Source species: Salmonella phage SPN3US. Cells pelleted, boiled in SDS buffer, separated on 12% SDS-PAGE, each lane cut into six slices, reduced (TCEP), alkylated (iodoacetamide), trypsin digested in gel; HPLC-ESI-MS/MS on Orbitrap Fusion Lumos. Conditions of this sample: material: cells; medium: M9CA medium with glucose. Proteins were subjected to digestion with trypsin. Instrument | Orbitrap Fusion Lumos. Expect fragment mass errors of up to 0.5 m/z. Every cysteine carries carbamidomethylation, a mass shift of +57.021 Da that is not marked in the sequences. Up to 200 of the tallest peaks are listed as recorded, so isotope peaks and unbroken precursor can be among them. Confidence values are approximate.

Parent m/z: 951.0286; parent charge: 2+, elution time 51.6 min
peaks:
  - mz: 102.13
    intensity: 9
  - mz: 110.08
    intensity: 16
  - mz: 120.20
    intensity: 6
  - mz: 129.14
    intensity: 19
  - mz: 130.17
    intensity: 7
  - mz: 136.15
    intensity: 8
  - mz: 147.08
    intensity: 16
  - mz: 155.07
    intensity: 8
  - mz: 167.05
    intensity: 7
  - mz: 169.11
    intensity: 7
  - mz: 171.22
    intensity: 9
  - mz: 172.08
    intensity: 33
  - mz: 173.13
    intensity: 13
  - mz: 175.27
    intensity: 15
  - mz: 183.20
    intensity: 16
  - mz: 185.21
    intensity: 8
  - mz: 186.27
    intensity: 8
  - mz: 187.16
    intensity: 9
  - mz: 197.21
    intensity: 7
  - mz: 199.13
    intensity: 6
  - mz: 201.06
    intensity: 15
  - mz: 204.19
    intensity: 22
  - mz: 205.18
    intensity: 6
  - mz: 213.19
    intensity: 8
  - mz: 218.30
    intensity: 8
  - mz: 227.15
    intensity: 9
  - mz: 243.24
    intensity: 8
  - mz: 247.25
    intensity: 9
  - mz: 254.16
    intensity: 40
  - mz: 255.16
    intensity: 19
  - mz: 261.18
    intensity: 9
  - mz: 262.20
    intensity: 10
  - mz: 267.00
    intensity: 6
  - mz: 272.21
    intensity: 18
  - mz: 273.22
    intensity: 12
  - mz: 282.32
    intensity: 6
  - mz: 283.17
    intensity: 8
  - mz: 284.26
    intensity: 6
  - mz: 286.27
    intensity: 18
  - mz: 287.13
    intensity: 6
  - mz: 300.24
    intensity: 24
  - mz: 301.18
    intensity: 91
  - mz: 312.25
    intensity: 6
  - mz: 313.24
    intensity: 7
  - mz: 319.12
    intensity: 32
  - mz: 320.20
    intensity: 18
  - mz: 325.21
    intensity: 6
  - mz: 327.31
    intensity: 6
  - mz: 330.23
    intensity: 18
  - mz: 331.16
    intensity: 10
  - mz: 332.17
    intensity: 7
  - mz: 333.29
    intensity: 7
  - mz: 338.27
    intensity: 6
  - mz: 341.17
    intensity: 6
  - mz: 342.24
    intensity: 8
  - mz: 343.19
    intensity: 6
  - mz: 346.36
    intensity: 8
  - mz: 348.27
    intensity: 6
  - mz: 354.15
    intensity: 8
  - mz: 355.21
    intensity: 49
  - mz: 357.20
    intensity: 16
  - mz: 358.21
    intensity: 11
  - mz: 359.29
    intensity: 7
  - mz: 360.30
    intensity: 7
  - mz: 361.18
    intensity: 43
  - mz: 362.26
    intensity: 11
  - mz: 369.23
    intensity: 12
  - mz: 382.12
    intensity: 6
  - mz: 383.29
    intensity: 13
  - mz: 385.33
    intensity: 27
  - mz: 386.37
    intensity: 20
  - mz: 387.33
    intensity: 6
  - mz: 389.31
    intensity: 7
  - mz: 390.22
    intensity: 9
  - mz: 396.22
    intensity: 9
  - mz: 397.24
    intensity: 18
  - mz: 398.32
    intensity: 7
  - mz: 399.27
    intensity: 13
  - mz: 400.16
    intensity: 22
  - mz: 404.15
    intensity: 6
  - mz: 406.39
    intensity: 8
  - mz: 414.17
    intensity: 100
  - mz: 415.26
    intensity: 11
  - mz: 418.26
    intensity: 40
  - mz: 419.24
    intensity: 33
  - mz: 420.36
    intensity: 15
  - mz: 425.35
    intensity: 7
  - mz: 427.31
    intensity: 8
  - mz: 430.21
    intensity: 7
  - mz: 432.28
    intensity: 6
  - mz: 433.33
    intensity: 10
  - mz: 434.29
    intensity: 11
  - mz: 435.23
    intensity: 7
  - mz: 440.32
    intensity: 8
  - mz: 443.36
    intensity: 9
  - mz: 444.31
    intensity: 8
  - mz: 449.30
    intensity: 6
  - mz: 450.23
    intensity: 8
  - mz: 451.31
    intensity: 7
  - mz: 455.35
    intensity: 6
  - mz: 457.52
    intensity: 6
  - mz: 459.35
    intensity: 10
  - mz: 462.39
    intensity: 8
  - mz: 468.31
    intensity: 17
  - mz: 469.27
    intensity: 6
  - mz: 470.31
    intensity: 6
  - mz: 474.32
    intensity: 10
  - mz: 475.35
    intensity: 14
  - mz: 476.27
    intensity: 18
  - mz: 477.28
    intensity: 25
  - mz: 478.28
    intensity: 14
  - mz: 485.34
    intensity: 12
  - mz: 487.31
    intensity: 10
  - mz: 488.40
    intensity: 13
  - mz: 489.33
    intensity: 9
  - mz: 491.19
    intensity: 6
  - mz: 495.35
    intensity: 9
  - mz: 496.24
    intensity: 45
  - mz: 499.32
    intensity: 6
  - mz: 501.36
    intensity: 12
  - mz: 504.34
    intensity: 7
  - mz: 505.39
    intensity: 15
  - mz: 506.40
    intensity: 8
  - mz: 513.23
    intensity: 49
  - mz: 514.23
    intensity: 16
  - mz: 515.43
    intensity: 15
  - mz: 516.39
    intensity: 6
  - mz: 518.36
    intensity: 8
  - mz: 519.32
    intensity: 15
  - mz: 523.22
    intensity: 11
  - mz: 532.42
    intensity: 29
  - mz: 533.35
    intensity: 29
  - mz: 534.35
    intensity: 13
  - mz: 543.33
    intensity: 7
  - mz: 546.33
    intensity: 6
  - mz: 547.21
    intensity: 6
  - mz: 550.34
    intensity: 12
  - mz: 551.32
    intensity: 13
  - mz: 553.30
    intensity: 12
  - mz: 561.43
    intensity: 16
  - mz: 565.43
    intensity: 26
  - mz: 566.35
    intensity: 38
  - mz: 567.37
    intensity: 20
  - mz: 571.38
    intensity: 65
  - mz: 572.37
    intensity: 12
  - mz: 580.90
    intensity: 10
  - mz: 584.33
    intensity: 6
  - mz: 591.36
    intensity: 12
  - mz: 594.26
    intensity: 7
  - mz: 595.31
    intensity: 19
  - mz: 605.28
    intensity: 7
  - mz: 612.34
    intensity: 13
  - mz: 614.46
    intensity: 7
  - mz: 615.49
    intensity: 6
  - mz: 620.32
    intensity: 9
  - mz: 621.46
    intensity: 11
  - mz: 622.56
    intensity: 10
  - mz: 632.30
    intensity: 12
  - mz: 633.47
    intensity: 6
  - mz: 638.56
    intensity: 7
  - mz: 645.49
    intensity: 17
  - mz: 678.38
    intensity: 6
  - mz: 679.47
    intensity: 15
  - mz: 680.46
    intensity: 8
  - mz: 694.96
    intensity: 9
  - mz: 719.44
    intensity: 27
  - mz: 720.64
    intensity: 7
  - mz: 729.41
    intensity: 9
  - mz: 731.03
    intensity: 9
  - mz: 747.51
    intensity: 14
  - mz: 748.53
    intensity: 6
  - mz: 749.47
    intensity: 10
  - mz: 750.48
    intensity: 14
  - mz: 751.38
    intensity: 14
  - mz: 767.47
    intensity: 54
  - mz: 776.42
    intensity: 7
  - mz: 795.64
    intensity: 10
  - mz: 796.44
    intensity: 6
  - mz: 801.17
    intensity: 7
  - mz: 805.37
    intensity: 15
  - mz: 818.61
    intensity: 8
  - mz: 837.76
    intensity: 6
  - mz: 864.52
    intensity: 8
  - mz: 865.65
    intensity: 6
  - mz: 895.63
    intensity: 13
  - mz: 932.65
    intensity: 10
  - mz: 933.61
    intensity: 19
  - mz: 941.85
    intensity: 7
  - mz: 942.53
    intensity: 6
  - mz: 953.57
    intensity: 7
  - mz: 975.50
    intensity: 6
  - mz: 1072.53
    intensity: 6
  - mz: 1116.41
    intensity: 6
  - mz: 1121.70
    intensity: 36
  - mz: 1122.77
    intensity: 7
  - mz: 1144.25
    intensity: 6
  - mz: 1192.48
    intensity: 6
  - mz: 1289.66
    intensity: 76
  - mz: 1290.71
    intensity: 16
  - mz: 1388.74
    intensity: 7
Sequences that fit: {"NGELVVPAPEKPVPQGAAK": 0.99}
Mods: none; Monoisotopic mass: 1900.0418 Da; Precursor error: +0.4 ppm; Bonds covered: 13 of 18; Precursor neutral mass: 1900.043 Da; Order not shown by the fragments: N1-G2, P7-A8, P9-E10, P12-V13, G16-A17
Interpreted peaks: 147.08 y_1 | 218.30 y_2 | 346.36 y_4 | 474.32 y_5 | 571.38 y_6 | 767.47 y_8 | 895.63 y_9 | 1121.70 y_11 | 561.43 y_11(2+) | 1289.66 y_13 | 645.49 y_13(2+) | 1388.74 y_14 | 694.96 y_14(2+) | 172.08 b_2 | 301.18 b_3 | 414.17 b_4 | 513.23 b_5 | 612.34 b_6 | 129.14 y_1-18 | 272.21 y_3-17 | 553.30 y_6-18 | 749.47 y_8-18 | 155.07 b_2-17 | 283.17 b_3-18 | 396.22 b_4-18 | 397.24 b_4-17 | 495.35 b_5-18 | 496.24 b_5-17 | 594.26 b_6-18 | 595.31 b_6-17 | 485.34 a_5 | 584.33 a_6 | 398.32 b_4-17 13C | 415.26 b_4 13C | 514.23 b_5 13C | 572.37 y_6 13C | 1122.77 y_11 13C | 1290.71 y_13 13C